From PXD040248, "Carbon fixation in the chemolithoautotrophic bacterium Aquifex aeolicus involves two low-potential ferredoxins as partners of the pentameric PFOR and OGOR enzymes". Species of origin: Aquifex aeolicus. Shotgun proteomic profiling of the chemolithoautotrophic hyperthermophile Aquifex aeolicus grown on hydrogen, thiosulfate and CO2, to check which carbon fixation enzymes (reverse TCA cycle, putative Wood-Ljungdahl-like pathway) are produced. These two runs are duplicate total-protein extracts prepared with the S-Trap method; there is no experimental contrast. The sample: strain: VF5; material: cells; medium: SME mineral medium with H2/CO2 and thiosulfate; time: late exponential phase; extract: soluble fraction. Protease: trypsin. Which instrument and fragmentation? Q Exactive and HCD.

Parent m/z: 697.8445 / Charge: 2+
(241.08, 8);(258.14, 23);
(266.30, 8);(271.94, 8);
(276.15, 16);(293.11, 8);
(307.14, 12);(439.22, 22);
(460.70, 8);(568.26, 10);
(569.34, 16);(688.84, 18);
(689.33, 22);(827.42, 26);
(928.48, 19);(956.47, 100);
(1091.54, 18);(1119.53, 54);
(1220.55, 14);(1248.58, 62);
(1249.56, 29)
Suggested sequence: RGEILEEEYEK
Match probability: 0.99
Close rivals: n/a
Molecular formula: C60H95N15O23
Precursor error: +1.4 ppm
Matched intensity: 82%
Cleavages seen: 5 of 10
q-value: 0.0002
Protein match: Histidinol dehydrogenase (hisD, O66976)
Residues whose order the peaks leave open: R1-L5
Annotated peaks:
m/z 276.15: y2
m/z 439.22: y3
m/z 568.26: y4
m/z 569.34: b5
m/z 827.42: b7
m/z 956.47: b8
m/z 1119.53: b9
m/z 1248.58: b10
m/z 258.14: y2-H2O
m/z 1220.55: y10-H2O
m/z 1091.54: a9
m/z 688.84: precursor-H2O^2+
m/z 689.33: precursor-NH3^2+
m/z 293.11: int(EY)